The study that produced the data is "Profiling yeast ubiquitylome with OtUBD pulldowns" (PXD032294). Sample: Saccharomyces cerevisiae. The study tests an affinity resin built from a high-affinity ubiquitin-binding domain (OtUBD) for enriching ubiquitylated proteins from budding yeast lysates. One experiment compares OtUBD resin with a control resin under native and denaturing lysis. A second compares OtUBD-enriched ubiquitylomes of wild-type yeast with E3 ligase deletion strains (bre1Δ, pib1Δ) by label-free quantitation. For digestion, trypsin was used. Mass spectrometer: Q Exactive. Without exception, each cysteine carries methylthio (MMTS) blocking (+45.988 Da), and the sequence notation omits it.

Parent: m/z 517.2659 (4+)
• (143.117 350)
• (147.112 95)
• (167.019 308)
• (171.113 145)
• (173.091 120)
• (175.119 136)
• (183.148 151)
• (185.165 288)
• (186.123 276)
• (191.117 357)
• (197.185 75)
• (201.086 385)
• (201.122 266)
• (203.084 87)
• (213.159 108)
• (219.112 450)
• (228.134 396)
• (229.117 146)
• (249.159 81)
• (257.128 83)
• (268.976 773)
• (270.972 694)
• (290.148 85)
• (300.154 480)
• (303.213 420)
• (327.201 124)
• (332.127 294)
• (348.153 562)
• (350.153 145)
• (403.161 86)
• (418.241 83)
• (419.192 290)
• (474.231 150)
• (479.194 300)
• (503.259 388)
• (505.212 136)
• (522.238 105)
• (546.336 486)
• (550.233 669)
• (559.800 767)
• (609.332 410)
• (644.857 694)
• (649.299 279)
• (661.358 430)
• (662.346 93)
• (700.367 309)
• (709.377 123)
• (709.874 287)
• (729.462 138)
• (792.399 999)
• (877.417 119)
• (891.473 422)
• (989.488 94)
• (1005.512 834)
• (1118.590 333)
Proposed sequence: FAEMAVEAVINVMDKDRK [0.99]
Mods: none; Intensity explained: 76%; Bonds covered: 16 of 17; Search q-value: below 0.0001; From protein: T-complex protein 1 subunit epsilon (CCT5, P40413); Protein positions: 200-217; Precursor neutral mass: 2065.034 Da; Order taken from the database: F1-A2
Peaks accounted for: internal AV-CO = 143.117 | y1 = 147.112 | internal AV = 171.113 | internal AE-CO = 173.091 | internal VI-CO = 185.165 | a2 = 191.117 | internal AE = 201.086 | internal VE-CO = 201.122 | internal MA = 203.084 | internal VI = 213.159 | b2 = 219.112 | internal IN = 228.134 | internal VE = 229.117 | internal AVE = 300.154 | y2 = 303.213 | internal VIN = 327.201 | internal AEM = 332.127 | b3 = 348.153 | internal AEMA = 403.161 | y3 = 418.241 | b4 = 479.194 | y8²⁺ = 503.259 | a5 = 522.238 | y4 = 546.336 | b5 = 550.233 | y9²⁺ = 559.800 | y10²⁺ = 609.332 | y11²⁺ = 644.857 | b6 = 649.299 | y5 = 661.358 | y12-H2O²⁺ = 700.367 | y12²⁺ = 709.377 | y6 = 792.399 | y7 = 891.473 | y8 = 1005.512 | y9 = 1118.590